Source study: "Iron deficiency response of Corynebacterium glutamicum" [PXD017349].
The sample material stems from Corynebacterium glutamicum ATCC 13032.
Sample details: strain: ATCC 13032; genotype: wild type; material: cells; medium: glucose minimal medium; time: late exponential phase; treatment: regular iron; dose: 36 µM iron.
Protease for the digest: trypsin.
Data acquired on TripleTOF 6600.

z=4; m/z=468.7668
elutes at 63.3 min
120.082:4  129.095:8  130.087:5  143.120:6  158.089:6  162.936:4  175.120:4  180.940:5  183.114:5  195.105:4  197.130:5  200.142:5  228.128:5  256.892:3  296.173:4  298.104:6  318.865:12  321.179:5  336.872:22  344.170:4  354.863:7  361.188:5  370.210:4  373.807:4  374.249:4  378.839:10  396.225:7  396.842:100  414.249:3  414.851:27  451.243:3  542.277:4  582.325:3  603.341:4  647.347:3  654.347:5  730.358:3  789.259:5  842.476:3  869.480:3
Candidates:
1. KLATEEGILGGISTGANIK 60%
2. other 40%
Observed mass: 1871.038 Da
Identified fragments: 130.09 y1-17 | 654.35 b6-18 | 603.34 y6 | 842.48 b8